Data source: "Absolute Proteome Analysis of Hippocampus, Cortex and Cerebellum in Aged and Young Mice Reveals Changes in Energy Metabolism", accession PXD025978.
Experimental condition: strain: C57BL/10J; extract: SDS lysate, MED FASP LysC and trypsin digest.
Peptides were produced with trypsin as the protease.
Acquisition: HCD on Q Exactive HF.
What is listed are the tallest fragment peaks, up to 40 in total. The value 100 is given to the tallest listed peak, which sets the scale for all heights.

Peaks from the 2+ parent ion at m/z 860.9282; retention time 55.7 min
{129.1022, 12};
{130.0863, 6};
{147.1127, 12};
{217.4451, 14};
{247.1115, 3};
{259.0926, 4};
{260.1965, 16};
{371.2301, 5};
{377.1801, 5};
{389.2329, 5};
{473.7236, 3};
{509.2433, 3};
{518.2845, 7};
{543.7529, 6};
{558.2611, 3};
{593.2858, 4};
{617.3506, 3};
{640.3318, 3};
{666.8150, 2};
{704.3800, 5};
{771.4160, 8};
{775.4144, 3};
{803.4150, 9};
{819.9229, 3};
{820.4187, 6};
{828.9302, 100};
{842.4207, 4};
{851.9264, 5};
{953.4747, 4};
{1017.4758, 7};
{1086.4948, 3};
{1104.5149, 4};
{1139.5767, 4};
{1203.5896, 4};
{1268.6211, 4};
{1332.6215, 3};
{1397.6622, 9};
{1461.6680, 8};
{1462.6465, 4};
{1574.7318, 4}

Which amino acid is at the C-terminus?
Lysine, written K.

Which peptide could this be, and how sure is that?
{"DRM[Oxidation]VNSNLASVEELK": "99%"}

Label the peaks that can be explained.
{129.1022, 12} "y1-H2O";
{130.0863, 6} "y1-NH3";
{147.1127, 12} "y1";
{217.4451, 14} "?";
{247.1115, 3} "internal-M[Oxidation]V";
{259.0926, 4} "internal-EE";
{260.1965, 16} "y2";
{371.2301, 5} "y3-H2O";
{377.1801, 5} "?";
{389.2329, 5} "?";
{473.7236, 3} "b8 2+";
{509.2433, 3} "b9 2+";
{518.2845, 7} "y4";
{543.7529, 6} "b10-H2O 2+";
{558.2611, 3} "?";
{593.2858, 4} "b11-H2O 2+";
{617.3506, 3} "y5";
{640.3318, 3} "?";
{666.8150, 2} "b12 2+";
{704.3800, 5} "y6";
{771.4160, 8} "y14-CH4SO 2+";
{775.4144, 3} "y7";
{803.4150, 9} "y14 2+";
{819.9229, 3} "?";
{820.4187, 6} "?";
{828.9302, 100} "prec-CH4SO 2+";
{842.4207, 4} "?";
{851.9264, 5} "prec-H2O 2+";
{953.4747, 4} "b9-CH4SO";
{1017.4758, 7} "b9";
{1086.4948, 3} "b10-H2O";
{1104.5149, 4} "b10";
{1139.5767, 4} "b11-CH4SO";
{1203.5896, 4} "b11";
{1268.6211, 4} "b12-CH4SO";
{1332.6215, 3} "b12";
{1397.6622, 9} "b13-CH4SO";
{1461.6680, 8} "b13";
{1462.6465, 4} "?";
{1574.7318, 4} "b14"